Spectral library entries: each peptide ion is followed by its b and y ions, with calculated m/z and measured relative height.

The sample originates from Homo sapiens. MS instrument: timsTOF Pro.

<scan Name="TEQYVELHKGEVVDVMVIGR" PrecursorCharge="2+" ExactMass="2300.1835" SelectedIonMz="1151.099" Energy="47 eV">
<mz>232.140 444.293 674.402 750.330 789.429 863.415 1000.473 1173.630 1301.725</mz>
<RelativeIntensity>565 490 264 698 999 434 829 829 189</RelativeIntensity>
<label>"y2" "y4" "y6" "b6" "y7" "b7" "b8" "y11" "y12"</label>
</scan>

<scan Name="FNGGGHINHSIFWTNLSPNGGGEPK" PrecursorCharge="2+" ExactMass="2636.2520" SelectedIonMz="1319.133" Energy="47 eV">
<mz>570.242 658.315 755.368 797.369 842.400 955.484 1069.527 1134.544 1281.612</mz>
<RelativeIntensity>217 999 217 217 760 521 261 217 565</RelativeIntensity>
<label>"b6" "y7" "y8" "b8" "y9" "y10" "y11" "b11" "b12"</label>
</scan>

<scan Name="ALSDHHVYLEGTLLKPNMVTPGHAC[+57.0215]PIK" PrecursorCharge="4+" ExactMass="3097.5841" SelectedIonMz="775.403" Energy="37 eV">
<mz>272.160 357.250 363.192 380.690 440.229 462.222 490.753 517.280 518.764 524.246 540.287 583.285 588.317 611.796 661.305 662.320 662.829 711.355 718.862 725.376 760.374 775.403 775.404 782.398 831.945 879.451 888.487 923.437 939.010 944.999 967.521 980.498 1010.520 1032.042 1036.521 1079.567 1088.584 1110.578 1165.564 1187.615 1222.585 1324.650 1436.717</mz>
<RelativeIntensity>89 325 331 254 266 532 455 420 639 420 290 999 532 183 810 160 148 189 355 296 325 390 497 420 254 680 278 154 355 71 538 307 420 278 59 65 225 307 77 485 301 130 59</RelativeIntensity>
<label>"b3" "y3" "y6(2+)" "b7(2+)" "y8(2+)" "b8(2+)" "y9(2+)" "y4" "b9(2+)" "b5" "y10(2+)" "b10(2+)" "y5" "b11(2+)" "b6" "b12(2+)" "y12(2+)" "y13(2+)" "b13(2+)" "y6" "b7" "y14(2+)" "b14(2+)" "y7" "y15(2+)" "y8" "y16(2+)" "b8" "y17(2+)" "b17(2+)" "y18(2+)" "y9" "b18(2+)" "y19(2+)" "b9" "y10" "y20(2+)" "b20(2+)" "b10" "b22(2+)" "b11" "y12" "b13"</label>
</scan>

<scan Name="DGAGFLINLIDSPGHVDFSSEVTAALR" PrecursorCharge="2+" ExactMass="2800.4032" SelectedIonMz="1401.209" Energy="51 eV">
<mz>244.093 288.203 561.267 788.394 901.478 1014.562 1080.568 1129.589 1195.595</mz>
<RelativeIntensity>799 133 999 173 133 133 346 133 293</RelativeIntensity>
<label>"b3" "y2" "b6" "b8" "b9" "b10" "y10" "b11" "y11"</label>
</scan>

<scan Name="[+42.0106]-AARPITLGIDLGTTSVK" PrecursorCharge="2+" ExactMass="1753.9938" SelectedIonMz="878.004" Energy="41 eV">
<mz>333.213 341.193 434.261 535.309 592.330 652.378 705.414 765.462 820.441 822.483 935.567 990.547 1050.594 1163.678 1321.747 1422.795</mz>
<RelativeIntensity>848 833 651 787 197 348 999 318 848 333 166 348 757 151 741 636</RelativeIntensity>
<label>"y3" "b3" "y4" "y5" "y6" "b6" "y7" "b7" "y8" "b8" "b9" "y10" "b10" "b11" "b13" "b14"</label>
</scan>